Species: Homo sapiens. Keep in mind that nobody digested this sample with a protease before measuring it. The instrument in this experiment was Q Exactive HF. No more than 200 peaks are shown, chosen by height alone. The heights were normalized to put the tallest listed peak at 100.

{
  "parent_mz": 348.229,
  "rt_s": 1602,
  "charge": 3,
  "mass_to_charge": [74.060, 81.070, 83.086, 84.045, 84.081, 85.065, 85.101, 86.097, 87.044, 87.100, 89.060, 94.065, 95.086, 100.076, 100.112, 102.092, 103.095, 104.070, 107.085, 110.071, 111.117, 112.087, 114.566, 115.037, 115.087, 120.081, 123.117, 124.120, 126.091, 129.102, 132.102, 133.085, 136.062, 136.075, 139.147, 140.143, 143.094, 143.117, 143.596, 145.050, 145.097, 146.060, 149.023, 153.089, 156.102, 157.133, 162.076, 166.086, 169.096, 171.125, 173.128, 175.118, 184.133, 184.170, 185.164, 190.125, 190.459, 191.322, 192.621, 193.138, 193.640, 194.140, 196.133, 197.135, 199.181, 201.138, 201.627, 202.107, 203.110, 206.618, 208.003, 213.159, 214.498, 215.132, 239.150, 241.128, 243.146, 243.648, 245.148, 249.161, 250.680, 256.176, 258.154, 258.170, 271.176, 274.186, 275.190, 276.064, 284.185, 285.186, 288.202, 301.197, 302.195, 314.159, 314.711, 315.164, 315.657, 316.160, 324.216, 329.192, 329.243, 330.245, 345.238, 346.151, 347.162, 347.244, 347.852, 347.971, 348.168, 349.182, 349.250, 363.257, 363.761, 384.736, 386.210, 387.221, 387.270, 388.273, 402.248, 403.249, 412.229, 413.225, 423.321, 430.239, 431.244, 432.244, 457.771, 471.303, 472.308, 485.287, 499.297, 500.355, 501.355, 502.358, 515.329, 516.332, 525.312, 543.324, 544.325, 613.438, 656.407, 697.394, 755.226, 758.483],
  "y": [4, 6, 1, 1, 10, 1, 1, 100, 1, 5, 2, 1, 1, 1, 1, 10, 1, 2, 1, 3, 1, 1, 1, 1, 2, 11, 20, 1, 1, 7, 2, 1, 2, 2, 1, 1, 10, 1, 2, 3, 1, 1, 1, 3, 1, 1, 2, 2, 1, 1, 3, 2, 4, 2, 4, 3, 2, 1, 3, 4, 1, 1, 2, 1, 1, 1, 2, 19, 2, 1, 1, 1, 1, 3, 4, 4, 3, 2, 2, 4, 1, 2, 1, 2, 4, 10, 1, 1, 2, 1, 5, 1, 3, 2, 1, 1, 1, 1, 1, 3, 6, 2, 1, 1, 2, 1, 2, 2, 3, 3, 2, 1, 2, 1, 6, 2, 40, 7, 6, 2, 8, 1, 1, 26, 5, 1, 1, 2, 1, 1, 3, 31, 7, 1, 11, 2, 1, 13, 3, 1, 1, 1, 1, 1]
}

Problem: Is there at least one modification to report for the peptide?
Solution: None to report.

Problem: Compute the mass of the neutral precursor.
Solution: 1041.665 Da, which is the difference m/z − 1.00728 multiplied by 3.

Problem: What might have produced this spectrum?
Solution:
#1 TRATILVRL (confidence 0.99)

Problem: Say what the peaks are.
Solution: a1 at 74.060 | imm(L/I) at 86.097 | imm(L/I) iso1 at 87.100 | imm(R-NH3) at 112.087 | y1 at 132.102 | int(LV-CO) at 185.164 | b4-H2O^2 at 206.618 | int(LV) at 213.159 | b2-NH3 at 241.128 | y4^2 at 250.680 | int(VR) at 256.176 | b2 at 258.154 | y2-NH3 at 271.176 | y2 at 288.202 | a3 at 301.197 | b3 at 329.192 | y3 at 387.270 | y3 iso1 at 388.273 | a4 at 402.248 | a4 iso1 at 403.249 | b4-H2O at 412.229 | b4-H2O iso1 at 413.225 | b4 at 430.239 | b4 iso1 at 431.244 | b4 iso2 at 432.244 | y4 at 500.355 | y4 iso1 at 501.355 | y4 iso2 at 502.358 | a5 at 515.329 | a5 iso1 at 516.332 | b5-H2O at 525.312 | b5 at 543.324 | b5 iso1 at 544.325 | y5 at 613.438 | b6 at 656.407

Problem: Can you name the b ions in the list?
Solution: b2, b3, b4, b5 and b6.

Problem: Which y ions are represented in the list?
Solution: y1, y2, y3, y4 and y5.

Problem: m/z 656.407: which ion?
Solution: The ion observed at m/z 656.407 is b6. It represents the first 6 residues (TRATIL), charge 1+.